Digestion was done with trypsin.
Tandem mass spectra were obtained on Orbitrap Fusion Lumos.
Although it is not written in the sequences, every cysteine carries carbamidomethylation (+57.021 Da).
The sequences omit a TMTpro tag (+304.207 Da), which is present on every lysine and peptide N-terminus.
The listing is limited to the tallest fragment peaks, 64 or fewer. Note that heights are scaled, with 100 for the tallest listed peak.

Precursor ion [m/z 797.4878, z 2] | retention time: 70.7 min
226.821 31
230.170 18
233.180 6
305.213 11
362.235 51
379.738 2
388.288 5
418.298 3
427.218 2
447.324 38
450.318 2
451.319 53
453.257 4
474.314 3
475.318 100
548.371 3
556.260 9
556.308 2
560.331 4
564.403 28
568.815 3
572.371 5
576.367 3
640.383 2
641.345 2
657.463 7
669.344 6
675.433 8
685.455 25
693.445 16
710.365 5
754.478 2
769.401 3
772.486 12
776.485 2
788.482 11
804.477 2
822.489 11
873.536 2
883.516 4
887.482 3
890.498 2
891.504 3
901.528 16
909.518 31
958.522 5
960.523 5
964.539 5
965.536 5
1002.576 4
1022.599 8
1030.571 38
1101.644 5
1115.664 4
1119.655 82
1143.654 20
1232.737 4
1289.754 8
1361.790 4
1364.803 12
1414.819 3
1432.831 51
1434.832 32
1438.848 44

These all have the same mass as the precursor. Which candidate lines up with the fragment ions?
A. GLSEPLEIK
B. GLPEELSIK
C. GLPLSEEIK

C.

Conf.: 0.99
Peak identities: 475.318 b(2) | 1119.655 y(7) | 451.319 y(1) | 362.235 b(1) | 447.324 a(2) | 1030.571 b(7) | 909.518 y(5) | 564.403 y(2) | 685.455 b(4) | 1143.654 b(8) | 693.445 y(3) | 901.528 b(6) | 772.486 b(5) | 305.213 intact tag | 822.489 y(4) | 788.482 prec-18^2 | 556.260 int PLSEE | 675.433 y(3)-18 | 1022.599 y(6) | 657.463 a(4) | 669.344 int PLSEEI | 572.371 b(3) | 1101.644 y(7)-18 | 883.516 b(6)-18 | 1232.737 y(8) | 560.331 y(7)^2 | 1002.576 a(7) | 1115.664 a(8) | 891.504 y(5)-18 | 427.218 int PLSE | 804.477 y(4)-18 | 873.536 a(6) | 754.478 b(5)-18